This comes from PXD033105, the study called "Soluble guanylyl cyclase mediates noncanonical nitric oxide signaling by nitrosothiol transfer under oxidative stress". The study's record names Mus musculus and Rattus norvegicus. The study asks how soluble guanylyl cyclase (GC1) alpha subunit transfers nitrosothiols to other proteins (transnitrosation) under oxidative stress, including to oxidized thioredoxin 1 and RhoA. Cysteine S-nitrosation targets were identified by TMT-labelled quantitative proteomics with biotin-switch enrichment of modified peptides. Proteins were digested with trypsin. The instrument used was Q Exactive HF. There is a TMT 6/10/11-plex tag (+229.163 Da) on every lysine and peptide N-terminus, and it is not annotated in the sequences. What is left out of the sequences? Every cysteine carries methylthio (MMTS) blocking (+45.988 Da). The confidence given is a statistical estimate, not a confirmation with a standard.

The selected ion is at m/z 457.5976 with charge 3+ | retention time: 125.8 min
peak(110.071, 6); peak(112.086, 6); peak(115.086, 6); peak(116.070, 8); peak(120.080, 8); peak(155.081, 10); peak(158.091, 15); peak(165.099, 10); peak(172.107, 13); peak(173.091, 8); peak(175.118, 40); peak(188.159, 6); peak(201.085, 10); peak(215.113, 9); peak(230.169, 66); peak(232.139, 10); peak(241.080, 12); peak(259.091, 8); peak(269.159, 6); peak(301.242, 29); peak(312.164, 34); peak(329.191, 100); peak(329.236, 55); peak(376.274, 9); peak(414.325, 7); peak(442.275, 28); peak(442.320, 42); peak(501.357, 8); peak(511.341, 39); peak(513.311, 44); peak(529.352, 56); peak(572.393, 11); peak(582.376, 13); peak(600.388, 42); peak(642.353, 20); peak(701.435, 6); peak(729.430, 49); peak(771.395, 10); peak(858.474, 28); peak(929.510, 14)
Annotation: 175.118 (y1), 232.139 (y2), 329.191 (y3), 165.099 (y3++), 442.275 (y4), 513.311 (y5), 642.353 (y6), 771.395 (y7), 329.236 (b1), 442.320 (b2), 529.352 (b3), 600.388 (b4), 729.430 (b5), 858.474 (b6), 929.510 (b7), 158.091 (y1-NH3), 215.113 (y2-NH3), 312.164 (y3-NH3), 511.341 (b3-H2O), 582.376 (b4-H2O), 301.242 (a1), 414.325 (a2), 501.357 (a3), 572.393 (a4), 701.435 (a5), 155.081 (int. PG), 173.091 (int. AE-CO), 201.085 (int. AE), 241.080 (int. EE-H2O), 259.091 (int. EE), 112.086 (imm. R-NH3), 230.169 (intact tag)
Ranking:
1. VISAEEALPGR | confident
Calculated monoisotopic mass: 1369.7768 Da
Bonds covered: 10 of 10